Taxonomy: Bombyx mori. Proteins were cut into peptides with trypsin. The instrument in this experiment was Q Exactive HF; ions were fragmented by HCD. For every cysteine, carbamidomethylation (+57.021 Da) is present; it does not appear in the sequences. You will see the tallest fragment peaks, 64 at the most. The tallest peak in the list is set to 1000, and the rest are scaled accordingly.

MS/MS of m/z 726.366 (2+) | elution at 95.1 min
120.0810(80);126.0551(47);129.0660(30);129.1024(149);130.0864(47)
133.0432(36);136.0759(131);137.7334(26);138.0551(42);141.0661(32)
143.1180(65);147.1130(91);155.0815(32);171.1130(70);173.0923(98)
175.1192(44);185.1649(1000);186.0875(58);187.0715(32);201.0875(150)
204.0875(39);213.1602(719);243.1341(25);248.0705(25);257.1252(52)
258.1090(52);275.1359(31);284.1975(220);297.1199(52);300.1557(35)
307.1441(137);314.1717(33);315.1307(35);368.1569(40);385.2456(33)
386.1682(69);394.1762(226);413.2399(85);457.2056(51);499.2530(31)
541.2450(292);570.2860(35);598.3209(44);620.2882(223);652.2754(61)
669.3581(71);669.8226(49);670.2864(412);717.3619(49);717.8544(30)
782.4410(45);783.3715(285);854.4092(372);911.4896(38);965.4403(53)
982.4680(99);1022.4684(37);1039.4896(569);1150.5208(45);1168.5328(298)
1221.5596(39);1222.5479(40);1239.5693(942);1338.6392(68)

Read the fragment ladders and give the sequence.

The precursor ion at m/z 726.366 carries charge 2+, so its neutral mass is 1450.717 Da.

The y ladder begins at 19.018 (water plus a proton) and is read from the C-terminus:
y1 147.1130: +128.0952 = K
y2 307.1441: +160.0311 = C(+57.02)
y3 394.1762: +87.0321 = S
y4 541.2450: +147.0688 = F
y5 670.2864: +129.0414 = E
y6 783.3715: +113.0851 = L/I
y7 854.4092: +71.0377 = A
y8 982.4680: +128.0588 = Q
y9 1039.4896: +57.0216 = G
y10 1168.5328: +129.0432 = E
y11 1239.5693: +71.0365 = A
y12 1338.6392: +99.0699 = V
Mass difference, last y ion to MH+: 113.09 = L/I

b ions read from the N-terminal end; the starting point is a proton (1.007):
b2 213.1602: +212.1529 = a gap consistent with L/I + V
b3 284.1975: +71.0373 = A
b4 413.2399: +129.0424 = E
b6 598.3209: +185.0810 = a gap consistent with A + N, or G + Q
b7 669.3581: +71.0372 = A
b8 782.4410: +113.0829 = L/I
b9 911.4896: +129.0486 = E

The peptide that matches is IVAEGQAIEFSCK, with a calculated mass of 1450.713 Da. The steps do not tell L from I, so the letters chosen there are not shown by the ladders.

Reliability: 99%
Peak labels: 185.1649 a2; 1239.5693 y11; 213.1602 b2; 1039.4896 y9; 670.2864 y5; 854.4092 y7; 1168.5328 y10; 541.2450 y4; 783.3715 y6; 394.1762 y3; 620.2882 y11(2+); 284.1975 b3; 201.0875 int(AE); 129.1024 y1-H2O; 307.1441 y2; 982.4680 y8; 173.0923 int(AE-CO); 147.1130 y1; 413.2399 b4; 120.0810 imm. F; 669.3581 b7; 171.1130 int(VA); 386.1682 int(AEGQ); 1338.6392 y12; 143.1180 int(VA-CO); 652.2754 y5-H2O; 186.0875 int(GQ); 965.4403 y8-NH3; 258.1090 int(AEG); 297.1199 int(EGQ-H2O); 257.1252 int(GQA); 669.8226 y12(2+); 717.3619 parent-H2O(2+); 130.0864 y1-NH3; 782.4410 b8; 1150.5208 y10-H2O; 598.3209 b6; 1222.5479 y11-NH3; 1221.5596 y11-H2O; 911.4896 b9; 1022.4684 y9-NH3; 133.0432 imm. C(cam); 300.1557 int(VAE); 315.1307 int(EGQ); 385.2456 a4; 314.1717 int(AIE); 187.0715 int(EG); 717.8544 parent-NH3(2+); 248.0705 int(SC); 243.1341 int(IE)